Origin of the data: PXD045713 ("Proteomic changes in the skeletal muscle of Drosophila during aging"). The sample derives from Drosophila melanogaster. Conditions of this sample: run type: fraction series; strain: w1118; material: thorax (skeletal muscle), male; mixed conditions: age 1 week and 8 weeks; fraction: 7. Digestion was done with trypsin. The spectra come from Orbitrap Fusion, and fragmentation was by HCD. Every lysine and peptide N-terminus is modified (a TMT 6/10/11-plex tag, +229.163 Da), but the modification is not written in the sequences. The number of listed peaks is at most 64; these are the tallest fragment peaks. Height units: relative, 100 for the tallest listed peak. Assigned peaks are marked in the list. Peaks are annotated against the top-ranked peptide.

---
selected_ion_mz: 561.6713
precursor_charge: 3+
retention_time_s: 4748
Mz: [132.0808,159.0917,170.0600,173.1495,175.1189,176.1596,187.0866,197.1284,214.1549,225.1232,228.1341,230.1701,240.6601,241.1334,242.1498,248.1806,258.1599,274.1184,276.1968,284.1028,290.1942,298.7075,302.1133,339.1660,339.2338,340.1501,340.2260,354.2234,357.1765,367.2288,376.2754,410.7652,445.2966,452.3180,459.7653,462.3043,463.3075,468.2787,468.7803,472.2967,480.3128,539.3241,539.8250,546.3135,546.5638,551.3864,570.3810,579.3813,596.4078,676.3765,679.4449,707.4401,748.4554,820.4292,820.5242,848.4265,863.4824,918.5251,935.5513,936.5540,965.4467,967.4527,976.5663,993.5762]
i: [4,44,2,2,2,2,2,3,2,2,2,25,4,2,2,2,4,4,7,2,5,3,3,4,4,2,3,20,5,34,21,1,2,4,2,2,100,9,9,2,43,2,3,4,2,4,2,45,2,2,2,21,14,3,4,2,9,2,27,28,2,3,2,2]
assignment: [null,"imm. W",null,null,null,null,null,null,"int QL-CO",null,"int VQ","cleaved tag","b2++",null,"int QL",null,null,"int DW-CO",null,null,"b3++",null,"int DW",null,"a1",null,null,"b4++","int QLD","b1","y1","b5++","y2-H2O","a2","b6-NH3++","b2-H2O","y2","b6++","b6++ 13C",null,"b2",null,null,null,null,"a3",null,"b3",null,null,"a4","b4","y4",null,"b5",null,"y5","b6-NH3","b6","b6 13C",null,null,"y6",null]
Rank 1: HLVQLDWVSK (confidence 99%)
Theoretical neutral mass: 1681.9921 Da | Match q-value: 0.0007 | Taxon: Drosophila melanogaster | Measured neutral mass: 1681.992 Da